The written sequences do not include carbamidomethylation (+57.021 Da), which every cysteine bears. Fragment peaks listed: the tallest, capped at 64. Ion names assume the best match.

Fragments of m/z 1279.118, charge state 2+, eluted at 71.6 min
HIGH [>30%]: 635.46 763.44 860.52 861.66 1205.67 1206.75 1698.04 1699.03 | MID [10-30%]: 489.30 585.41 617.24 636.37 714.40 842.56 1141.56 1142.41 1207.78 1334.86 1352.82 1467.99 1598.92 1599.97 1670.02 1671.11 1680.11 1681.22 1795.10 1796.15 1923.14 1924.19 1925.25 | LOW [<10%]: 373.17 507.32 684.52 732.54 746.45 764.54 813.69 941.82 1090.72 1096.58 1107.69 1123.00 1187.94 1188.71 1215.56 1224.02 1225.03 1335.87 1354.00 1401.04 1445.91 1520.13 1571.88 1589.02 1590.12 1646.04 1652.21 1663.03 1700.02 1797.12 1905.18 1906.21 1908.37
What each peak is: 635.46 (y5), 860.52 (y7), 1123.00 (y9), 1224.02 (y10), 1352.82 (y11), 1467.99 (y12), 1090.72 (b9), 1205.67 (b10), 1334.86 (b11), 1598.92 (b13), 1698.04 (b14), 1923.14 (b16), 373.17 (y3-H2O), 842.56 (y7-H2O), 941.82 (y8-H2O), 1188.71 (b10-NH3), 1680.11 (b14-H2O), 1905.18 (b16-H2O), 1670.02 (a14), 763.44 (b6 or y6), 1795.10 (y15 or b15), 636.37 (y5 13C), 861.66 (y7 13C), 1206.75 (b10 13C), 1225.03 (y10 13C), 1354.00 (y11 13C), 1699.03 (b14 13C), 1924.19 (b16 13C)
Match: RPCFSDLTLDETYVPKPFDEK
P(correct): 0.99
Competing matches: none
Monoisotopic mass: 2556.2206 Da
Cleavages seen: 7 of 20
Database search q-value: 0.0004
Neutral mass: 2556.221 Da
Order not fixed by the main ion series: R1-L9, P15-K16, P17-K21

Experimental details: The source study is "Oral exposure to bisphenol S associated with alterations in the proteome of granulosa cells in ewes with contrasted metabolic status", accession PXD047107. The origin of the sample is Ovis aries. Experimental condition: strain: Ile-de-France; material: granulosa cells from preovulatory follicles; fraction: gel band 3. The protein sample was treated with trypsin for digestion. Acquired on LTQ Orbitrap Velos. Expect fragment mass errors of up to 0.5 m/z.